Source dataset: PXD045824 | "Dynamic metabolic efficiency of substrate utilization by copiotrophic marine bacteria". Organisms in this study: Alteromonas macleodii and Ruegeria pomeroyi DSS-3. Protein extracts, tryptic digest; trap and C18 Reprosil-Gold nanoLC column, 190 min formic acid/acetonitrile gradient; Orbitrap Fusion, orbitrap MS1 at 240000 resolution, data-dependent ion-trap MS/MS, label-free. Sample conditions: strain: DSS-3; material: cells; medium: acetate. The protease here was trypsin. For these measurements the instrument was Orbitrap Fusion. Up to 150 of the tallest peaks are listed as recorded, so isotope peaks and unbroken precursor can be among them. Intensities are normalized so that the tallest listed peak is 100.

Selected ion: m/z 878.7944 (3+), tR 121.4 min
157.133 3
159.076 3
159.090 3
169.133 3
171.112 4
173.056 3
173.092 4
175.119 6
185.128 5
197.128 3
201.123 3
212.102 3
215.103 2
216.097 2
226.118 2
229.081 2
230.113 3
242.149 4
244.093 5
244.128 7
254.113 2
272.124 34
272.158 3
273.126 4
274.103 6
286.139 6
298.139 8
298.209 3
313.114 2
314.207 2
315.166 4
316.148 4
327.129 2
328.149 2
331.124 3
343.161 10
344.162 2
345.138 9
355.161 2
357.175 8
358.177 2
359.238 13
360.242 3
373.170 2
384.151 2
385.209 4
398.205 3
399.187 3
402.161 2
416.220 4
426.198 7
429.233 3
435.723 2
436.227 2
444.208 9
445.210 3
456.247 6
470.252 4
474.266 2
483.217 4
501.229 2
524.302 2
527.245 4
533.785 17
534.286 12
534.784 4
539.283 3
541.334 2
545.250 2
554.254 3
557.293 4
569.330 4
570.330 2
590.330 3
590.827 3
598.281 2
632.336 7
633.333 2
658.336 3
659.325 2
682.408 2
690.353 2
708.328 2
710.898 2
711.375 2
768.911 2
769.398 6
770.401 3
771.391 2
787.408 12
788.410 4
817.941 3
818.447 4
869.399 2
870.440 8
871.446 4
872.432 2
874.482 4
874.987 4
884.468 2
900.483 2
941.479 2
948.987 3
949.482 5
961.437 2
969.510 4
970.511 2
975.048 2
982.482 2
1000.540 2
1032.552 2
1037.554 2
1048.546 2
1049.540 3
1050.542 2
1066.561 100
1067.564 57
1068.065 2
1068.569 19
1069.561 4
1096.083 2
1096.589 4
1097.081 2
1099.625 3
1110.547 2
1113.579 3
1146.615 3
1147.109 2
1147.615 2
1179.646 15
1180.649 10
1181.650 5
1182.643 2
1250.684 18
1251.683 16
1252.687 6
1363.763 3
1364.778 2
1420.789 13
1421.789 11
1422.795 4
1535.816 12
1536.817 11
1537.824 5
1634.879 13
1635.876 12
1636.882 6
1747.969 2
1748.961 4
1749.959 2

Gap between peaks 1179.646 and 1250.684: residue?
The two peaks differ by 71.038; this matches alanine (A), residue mass 71.037.

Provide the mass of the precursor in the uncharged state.
2633.361 Da [(m/z − 1.00728) × 3].

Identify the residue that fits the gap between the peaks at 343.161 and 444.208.
Between the peaks lies a gap of 101.047, matching threonine (T), for which the residue mass is 101.048.

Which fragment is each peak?
1066.561,y_10
1067.564,y_10 iso1
272.124,b_3
1068.569,y_10 iso2
1250.684,y_12
533.785,y_10^2+
1251.683,y_12 iso1
1179.646,y_11
1634.879,y_16
359.238,y_3
1420.789,y_14
1535.816,y_15
1635.876,y_16 iso1
534.286,y_10^2+ iso1
1421.789,y_14 iso1
1536.817,y_15 iso1
343.161,b_4
1180.649,y_11 iso1
444.208,b_5
345.138,int. TGAD
870.440,y_8
357.175,int. DGLA
298.139,int. DSL-18
244.128,a_3
632.336,y_6
426.198,b_5-18
1252.687,y_12 iso2
1636.882,y_16 iso2
769.398,y_7
175.119,y_1
286.139,int. DVA
274.103,int. ADS
185.128,int. LA
1537.824,y_15 iso2
244.093,int. GAD
1181.650,y_11 iso2
1422.795,y_14 iso2
173.092,int. AT
171.112,int. VA
242.149,int. GLA
315.166,a_4
1096.589,y_22^2+ iso1
1748.961,y_17 iso1
874.987,y_17^2+ iso1
316.148,int. DSL
871.446,y_8 iso1
969.510,y_9
874.482,y_17^2+
818.447,y_16^2+ iso1
483.217,b_6-18
273.126,b_3 iso1
385.209,int. IVDG
534.784,y_10^2+ iso2
331.124,int. GADS
817.941,y_16^2+
590.330,y_11^2+
554.254,b_7-18
1049.540,y_10-17
1363.763,y_13
201.123,int. SL
173.056,b_2
212.102,int. ATG-18
197.128,int. PV
445.210,b_5 iso1
230.113,int. ATG
272.158,int. VAT
590.827,y_11^2+ iso1
1146.615,y_23^2+
169.133,int. PV-28
429.233,int. DSLI
157.133,int. LA-28
159.076,int. TG
770.401,y_7 iso1
360.242,y_3 iso1
1747.969,y_17
1147.615,y_23^2+ iso2
1096.083,y_22^2+
1749.959,y_17 iso2
435.723,y_8^2+
314.207,int. SLI
1147.109,y_23^2+ iso1
869.399,b_10-18
633.333,y_6 iso1
358.177,int. DGLA iso1
254.113,b_3-18
501.229,b_6
1097.081,y_22^2+ iso2
970.511,y_9 iso1
1182.643,y_11 iso3
215.103,int. DV
436.227,y_8^2+ iso1
982.482,b_11-18
1050.542,y_10-17 iso1
1048.546,y_10-18
710.898,y_14^2+
344.162,b_4 iso1
474.266,y_4

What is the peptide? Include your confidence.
{"GDVATGADSLIVDGLAIPVTHSADLAR": 0.99}

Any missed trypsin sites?
Missed sites: 0.

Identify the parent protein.
Glyceraldehyde-3-phosphate dehydrogenase, type I (gap-2, Q5LV27, Ruegeria pomeroyi), residues 57 to 83.

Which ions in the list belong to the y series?
y1, y3, y4, y6, y7, y8, y9, y10, y11, y12, y13, y14, y15, y16, y17, y22 and y23.

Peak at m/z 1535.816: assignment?
It is y_15 at m/z 1535.816: the last 15 residues (DGLAIPVTHSADLAR), charge 1+.